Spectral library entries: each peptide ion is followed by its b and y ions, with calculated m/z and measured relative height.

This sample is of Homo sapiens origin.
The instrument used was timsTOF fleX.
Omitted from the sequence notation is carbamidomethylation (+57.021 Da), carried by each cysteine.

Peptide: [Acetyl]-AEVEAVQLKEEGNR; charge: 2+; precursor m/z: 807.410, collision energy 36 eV
1072.575(999) (y9), 604.269(966) (y5), 471.209(934) (b4)
342.166(706) (b3), 289.162(662) (y2), 973.506(662) (y8)
542.246(532) (b5), 882.457(521) (b8), 641.314(423) (b6)
845.448(348) (y7), 1272.654(282) (y11), 732.363(141) (y6)

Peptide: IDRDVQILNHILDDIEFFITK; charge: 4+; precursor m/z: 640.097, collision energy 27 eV
887.478(999) (b15²⁺), 361.245(817) (y3), 952.000(784) (b16²⁺)
1127.562(709) (y9), 1099.068(698) (b18²⁺), 830.936(634) (b14²⁺)
599.315(537) (b5), 859.462(537) (y14²⁺), 508.313(440) (y4)
784.424(440) (y6), 655.381(419) (y5), 727.373(419) (b6)

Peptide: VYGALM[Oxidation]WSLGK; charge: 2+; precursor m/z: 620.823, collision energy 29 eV
978.508(999) (y9), 1141.571(663) (y10), 263.139(561) (b2)
921.486(561) (y8), 850.449(445) (y7), 737.365(335) (y6)
1037.512(321) (b9), 320.160(255) (b3), 504.282(87) (b5)

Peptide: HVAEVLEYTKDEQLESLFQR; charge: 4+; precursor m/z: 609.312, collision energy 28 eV
707.846(999) (b12²⁺), 747.383(918) (y12²⁺), 389.708(909) (b7²⁺)
771.875(855) (b13²⁺), 828.915(810) (y13²⁺), 649.367(720) (b6)
650.362(693) (y5), 778.409(693) (b7), 1042.520(693) (b9)
892.489(684) (y7), 437.214(612) (b4), 536.283(558) (b5)
828.417(558) (b14²⁺), 563.330(531) (y4), 779.405(504) (y6)
892.939(495) (b15²⁺), 936.455(414) (b16²⁺), 643.325(387) (b11²⁺)
450.246(333) (y3), 696.859(324) (y11²⁺), 941.473(297) (b8)
893.436(261) (y14²⁺), 237.135(90) (b2)

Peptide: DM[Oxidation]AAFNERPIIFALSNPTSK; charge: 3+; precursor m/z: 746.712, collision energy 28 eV
917.497(999) (y16²⁺), 817.441(877) (y8), 803.408(846) (b14²⁺)
746.404(826) (y7), 552.212(795) (b5), 637.814(714) (b11²⁺)
953.015(693) (y17²⁺), 711.348(683) (b12²⁺), 746.866(683) (b13²⁺)
843.962(673) (y15²⁺), 903.946(652) (b16²⁺), 581.271(632) (b10²⁺)
988.534(520) (y18²⁺), 1274.620(510) (b11), 405.144(500) (b4)
846.924(500) (b15²⁺), 633.320(479) (y6), 432.245(408) (y4)
1077.594(408) (y10), 964.510(245) (y9)

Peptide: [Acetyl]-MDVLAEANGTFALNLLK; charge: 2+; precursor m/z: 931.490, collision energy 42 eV
501.238(999) (b4), 487.324(768) (y4), 701.317(768) (b6)
976.583(675) (y9), 1290.705(638) (y12), 388.154(574) (b3)
1090.625(546) (y10), 289.085(527) (b2), 572.275(453) (b5)
671.445(453) (y6), 772.355(435) (b7), 919.561(398) (y8)
1361.742(389) (y13), 818.513(333) (y7), 1161.663(250) (y11)
943.419(213) (b9), 600.408(166) (y5), 1474.826(83) (y14)

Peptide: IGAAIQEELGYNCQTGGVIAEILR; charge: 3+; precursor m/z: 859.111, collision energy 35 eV
927.562(999) (y9), 715.875(695) (y13²⁺), 946.980(668) (y17²⁺)
714.451(502) (y6), 925.499(454) (b9), 601.367(438) (y5)
578.838(417) (y11²⁺), 530.330(401) (y4), 1075.531(379) (y19²⁺)
797.406(374) (y14²⁺), 1145.584(369) (b11), 812.415(363) (b8)
1011.502(358) (y18²⁺), 313.187(347) (b4), 401.287(331) (y3)
1028.610(331) (y10), 825.917(289) (y15²⁺), 683.372(272) (b7)
426.271(256) (b5), 882.459(256) (y16²⁺), 982.520(246) (b10)
554.330(171) (b6), 1316.699(166) (y12), 1419.657(155) (b13)
1156.668(150) (y11), 1231.621(139) (y23²⁺), 870.541(123) (y8)
813.519(64) (y7), 1259.627(59) (b12), 658.853(48) (y12²⁺)

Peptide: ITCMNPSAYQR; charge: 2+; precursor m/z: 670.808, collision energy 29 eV
721.363(999) (y6), 835.406(691) (y7), 375.170(541) (b3)
1126.477(511) (y9), 620.253(421) (b5), 624.310(278) (y5)
303.178(165) (y2), 966.446(158) (y8), 466.241(113) (y3)
1227.525(75) (y10)

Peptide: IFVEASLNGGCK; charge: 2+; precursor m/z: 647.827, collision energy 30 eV
648.313(999) (y6), 535.229(768) (y5), 647.340(647) (b6)
1034.494(481) (y10), 806.383(407) (y8), 935.425(398) (y9)
735.345(213) (y7), 1181.562(83) (y11)

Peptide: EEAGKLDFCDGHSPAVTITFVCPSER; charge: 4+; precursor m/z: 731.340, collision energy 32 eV
648.277(999) (y5), 747.345(688) (y6), 894.414(673) (y7)
680.285(565) (b12²⁺), 857.380(500) (b16²⁺), 907.904(420) (b17²⁺)
995.461(355) (y8), 743.357(326) (b7), 488.246(304) (y4)
1204.554(297) (y21²⁺), 391.194(268) (y3), 1088.504(166) (b20²⁺)
1297.112(152) (y23²⁺), 1014.970(65) (b19²⁺)

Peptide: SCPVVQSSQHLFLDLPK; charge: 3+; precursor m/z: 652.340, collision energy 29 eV
854.475(999) (y15²⁺), 706.880(945) (y12²⁺), 472.277(741) (y4)
357.250(601) (y3), 599.335(569) (y10²⁺), 756.414(440) (y13²⁺)
982.572(387) (y8), 845.513(193) (y7)